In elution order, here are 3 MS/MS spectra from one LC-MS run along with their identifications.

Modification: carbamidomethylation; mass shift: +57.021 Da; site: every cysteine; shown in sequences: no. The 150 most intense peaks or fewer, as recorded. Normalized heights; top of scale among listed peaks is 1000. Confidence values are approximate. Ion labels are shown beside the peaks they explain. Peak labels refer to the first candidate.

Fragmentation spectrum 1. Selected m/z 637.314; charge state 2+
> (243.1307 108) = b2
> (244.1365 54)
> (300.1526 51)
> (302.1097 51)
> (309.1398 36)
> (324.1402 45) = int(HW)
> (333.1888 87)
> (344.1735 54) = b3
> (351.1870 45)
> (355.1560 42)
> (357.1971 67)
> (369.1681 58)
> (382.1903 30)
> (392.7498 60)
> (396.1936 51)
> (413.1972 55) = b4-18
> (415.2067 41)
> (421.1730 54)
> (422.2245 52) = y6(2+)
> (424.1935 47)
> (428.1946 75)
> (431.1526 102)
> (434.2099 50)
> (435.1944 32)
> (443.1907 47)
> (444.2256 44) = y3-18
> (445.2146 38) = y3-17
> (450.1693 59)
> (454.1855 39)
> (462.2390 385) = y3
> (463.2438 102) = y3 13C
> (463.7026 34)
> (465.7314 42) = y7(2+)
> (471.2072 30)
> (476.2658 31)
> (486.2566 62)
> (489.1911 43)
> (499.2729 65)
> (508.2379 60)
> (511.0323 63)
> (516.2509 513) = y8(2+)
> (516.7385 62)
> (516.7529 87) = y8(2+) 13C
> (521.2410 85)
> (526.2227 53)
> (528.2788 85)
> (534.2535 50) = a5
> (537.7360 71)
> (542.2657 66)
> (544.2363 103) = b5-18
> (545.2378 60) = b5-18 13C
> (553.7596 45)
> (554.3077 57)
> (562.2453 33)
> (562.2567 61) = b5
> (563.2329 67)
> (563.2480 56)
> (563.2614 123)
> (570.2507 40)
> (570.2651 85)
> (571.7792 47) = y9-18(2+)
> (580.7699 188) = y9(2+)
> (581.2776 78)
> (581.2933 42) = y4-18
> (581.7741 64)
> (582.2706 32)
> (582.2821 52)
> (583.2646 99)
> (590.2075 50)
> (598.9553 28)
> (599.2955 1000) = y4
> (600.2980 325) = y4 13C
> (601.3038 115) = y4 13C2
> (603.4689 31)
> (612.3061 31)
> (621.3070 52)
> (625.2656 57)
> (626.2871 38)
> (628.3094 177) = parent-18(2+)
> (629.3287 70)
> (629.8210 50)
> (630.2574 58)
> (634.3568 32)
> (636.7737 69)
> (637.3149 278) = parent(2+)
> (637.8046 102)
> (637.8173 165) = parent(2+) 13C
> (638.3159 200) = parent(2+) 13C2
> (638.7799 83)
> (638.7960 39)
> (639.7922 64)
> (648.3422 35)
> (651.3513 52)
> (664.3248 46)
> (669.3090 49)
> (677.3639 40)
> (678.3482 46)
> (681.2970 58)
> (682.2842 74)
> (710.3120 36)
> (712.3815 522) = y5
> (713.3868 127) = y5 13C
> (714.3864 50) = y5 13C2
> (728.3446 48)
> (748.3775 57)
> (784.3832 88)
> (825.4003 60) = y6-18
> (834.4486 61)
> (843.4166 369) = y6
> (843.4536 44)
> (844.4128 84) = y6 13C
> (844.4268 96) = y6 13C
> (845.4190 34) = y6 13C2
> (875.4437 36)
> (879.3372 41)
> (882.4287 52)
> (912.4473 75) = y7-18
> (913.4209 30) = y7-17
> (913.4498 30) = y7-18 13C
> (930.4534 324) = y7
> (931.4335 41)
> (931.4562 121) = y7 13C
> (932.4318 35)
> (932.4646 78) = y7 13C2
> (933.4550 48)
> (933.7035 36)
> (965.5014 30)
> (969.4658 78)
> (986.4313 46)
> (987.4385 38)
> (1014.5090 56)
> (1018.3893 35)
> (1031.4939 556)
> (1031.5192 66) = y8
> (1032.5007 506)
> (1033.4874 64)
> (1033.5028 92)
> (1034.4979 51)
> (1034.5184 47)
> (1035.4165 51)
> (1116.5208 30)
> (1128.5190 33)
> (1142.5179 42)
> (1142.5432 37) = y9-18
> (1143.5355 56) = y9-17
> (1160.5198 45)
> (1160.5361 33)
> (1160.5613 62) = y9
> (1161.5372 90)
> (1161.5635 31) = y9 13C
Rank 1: LETSMIHWTR
Chance of being right: 99%
Alternatives: none close
Modifications: none
Measured neutral mass: 1272.613 Da

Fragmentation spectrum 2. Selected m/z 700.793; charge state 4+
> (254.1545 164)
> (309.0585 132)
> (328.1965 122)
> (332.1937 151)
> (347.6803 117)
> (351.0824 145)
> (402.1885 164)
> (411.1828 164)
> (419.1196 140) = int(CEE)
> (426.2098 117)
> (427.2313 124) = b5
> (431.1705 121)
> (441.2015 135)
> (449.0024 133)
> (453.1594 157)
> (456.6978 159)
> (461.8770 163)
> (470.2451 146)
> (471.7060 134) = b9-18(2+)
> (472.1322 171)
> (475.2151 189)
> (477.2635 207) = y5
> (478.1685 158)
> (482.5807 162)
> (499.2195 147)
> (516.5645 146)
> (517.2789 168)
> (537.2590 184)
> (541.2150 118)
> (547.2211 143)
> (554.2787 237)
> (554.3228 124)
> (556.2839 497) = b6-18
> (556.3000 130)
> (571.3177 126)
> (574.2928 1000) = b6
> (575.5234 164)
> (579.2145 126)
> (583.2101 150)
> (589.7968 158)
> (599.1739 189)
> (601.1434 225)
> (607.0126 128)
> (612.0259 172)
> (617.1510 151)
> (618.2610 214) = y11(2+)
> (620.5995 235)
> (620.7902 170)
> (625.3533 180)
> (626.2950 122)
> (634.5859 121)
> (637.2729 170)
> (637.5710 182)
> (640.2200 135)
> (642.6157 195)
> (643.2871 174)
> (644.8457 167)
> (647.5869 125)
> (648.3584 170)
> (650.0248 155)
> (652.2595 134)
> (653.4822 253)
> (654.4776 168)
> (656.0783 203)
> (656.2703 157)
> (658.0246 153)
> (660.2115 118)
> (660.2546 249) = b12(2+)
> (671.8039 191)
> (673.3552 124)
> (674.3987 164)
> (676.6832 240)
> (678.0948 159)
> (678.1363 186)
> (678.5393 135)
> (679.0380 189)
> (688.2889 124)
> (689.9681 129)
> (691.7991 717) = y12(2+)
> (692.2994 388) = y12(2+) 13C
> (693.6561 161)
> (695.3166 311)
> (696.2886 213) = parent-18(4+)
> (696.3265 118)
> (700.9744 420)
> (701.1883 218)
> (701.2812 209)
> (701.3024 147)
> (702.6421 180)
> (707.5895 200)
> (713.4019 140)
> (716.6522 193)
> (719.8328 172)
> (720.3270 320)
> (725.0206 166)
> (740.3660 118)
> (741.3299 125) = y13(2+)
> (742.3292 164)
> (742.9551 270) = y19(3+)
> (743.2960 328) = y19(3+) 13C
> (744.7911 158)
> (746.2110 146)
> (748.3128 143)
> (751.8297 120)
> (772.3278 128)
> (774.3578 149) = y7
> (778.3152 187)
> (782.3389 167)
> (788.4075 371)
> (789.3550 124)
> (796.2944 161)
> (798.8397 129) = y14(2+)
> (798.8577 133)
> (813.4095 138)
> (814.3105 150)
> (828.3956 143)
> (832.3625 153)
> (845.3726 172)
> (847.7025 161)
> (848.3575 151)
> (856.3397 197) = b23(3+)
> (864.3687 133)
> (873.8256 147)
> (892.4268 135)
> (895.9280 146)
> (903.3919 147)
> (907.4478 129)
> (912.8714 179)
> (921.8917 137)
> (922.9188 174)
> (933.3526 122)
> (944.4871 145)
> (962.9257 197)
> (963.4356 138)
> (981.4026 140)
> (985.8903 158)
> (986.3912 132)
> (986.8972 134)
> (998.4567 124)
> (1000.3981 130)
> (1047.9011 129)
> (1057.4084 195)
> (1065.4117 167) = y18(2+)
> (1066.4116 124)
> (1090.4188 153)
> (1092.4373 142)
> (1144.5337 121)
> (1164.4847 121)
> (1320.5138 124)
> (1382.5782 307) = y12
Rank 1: GGSKPFPCEEDDVFCGMLHCSGVSK
Chance of being right: 90%
Alternatives: none close
Modifications: only the fixed ones
Measured neutral mass: 2799.143 Da

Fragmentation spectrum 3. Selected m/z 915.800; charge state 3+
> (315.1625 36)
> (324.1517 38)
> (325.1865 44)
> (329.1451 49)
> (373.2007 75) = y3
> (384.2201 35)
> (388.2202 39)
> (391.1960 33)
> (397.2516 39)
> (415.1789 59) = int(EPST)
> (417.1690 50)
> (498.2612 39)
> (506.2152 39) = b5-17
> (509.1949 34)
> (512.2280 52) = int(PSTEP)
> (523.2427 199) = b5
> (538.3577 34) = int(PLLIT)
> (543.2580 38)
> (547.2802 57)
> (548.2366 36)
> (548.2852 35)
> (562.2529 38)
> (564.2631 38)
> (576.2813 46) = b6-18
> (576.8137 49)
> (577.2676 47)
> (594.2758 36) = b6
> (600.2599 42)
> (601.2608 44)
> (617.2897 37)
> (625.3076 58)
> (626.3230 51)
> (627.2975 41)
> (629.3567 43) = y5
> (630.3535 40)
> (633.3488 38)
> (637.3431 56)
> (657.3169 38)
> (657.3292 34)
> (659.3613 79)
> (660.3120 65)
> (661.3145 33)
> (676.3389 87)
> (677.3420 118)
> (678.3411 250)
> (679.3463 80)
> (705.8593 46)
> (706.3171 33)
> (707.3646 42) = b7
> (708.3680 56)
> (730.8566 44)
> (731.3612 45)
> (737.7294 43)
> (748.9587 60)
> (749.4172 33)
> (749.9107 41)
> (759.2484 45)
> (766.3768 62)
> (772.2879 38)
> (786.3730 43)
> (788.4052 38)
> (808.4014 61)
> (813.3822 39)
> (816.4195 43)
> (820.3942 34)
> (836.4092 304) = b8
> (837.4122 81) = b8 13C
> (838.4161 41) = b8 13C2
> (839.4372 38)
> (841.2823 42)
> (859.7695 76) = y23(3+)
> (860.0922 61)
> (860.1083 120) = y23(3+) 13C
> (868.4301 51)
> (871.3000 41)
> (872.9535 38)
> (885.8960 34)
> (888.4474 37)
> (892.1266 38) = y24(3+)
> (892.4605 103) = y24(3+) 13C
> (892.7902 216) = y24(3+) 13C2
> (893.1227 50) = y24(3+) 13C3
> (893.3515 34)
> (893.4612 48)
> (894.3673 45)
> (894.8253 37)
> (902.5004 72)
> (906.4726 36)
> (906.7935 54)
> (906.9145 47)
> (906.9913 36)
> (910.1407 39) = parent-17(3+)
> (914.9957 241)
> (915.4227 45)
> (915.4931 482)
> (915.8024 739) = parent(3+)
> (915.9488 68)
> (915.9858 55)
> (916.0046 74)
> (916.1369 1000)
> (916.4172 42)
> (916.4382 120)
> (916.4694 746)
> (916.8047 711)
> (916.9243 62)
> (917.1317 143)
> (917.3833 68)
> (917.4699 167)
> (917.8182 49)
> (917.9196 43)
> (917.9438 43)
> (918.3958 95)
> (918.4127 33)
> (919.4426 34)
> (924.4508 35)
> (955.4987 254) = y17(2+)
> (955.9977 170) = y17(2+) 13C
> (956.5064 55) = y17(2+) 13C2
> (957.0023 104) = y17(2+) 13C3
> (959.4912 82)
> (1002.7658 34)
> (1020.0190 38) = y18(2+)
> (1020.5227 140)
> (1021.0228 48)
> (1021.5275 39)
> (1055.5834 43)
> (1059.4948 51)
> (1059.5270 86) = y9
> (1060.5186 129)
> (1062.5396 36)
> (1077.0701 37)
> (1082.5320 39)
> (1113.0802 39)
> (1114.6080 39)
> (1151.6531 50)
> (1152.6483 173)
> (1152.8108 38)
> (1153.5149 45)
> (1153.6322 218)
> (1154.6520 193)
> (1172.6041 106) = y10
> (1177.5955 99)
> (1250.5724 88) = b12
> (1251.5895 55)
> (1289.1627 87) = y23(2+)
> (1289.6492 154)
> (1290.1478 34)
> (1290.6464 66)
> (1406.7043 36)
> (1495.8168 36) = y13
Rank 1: APPQEALEPSTEPLLITAEEQKPEK
Chance of being right: 90%
Alternatives: none close
Modifications: none
Measured neutral mass: 2744.378 Da

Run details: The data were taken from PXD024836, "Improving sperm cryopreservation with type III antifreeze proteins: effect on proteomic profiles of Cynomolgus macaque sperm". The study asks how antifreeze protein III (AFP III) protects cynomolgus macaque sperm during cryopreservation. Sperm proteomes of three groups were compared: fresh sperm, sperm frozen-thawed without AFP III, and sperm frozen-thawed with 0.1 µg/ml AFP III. Proteolysis was carried out with trypsin. Instrument | timsTOF Pro.